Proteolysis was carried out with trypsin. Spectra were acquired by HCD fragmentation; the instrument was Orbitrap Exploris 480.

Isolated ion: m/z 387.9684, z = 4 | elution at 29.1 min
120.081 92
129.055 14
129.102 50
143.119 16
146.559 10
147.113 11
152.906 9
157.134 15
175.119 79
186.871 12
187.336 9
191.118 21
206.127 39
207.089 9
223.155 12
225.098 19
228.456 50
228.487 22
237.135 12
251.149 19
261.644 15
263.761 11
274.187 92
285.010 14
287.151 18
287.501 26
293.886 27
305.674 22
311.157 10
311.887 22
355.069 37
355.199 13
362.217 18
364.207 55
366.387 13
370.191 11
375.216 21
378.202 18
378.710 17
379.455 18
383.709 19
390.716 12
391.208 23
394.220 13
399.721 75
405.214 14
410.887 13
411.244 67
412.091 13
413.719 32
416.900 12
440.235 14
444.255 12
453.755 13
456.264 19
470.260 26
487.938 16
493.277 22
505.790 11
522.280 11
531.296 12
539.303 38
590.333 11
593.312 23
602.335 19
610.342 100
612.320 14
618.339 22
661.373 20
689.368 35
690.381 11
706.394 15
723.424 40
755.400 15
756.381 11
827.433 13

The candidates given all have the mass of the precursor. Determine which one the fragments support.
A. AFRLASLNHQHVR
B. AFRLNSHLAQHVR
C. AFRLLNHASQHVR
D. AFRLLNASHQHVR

B fits best.

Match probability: 99%
What each peak is:
- F immonium, 120.081
- y1, 175.119
- a2, 191.118
- y3^2, 206.127
- internal SH-H2O, 207.089
- internal HL-CO, 223.155
- internal SH, 225.098
- internal HV, 237.135
- internal HL, 251.149
- y4-NH3^2, 261.644
- y2, 274.187
- y7^3, 287.501
- y5^2, 305.674
- y6^2, 362.217
- b3, 375.216
- parent-NH3^4, 383.709
- y3-NH3, 394.220
- y3, 411.244
- b7^2, 413.719
- y11^3, 444.255
- b8^2, 470.260
- y12^3, 493.277
- y4-NH3, 522.280
- y4, 539.303
- y5-NH3, 593.312
- b5, 602.335
- y5, 610.342
- a6, 661.373
- b6, 689.368
- y6-NH3, 706.394
- y6, 723.424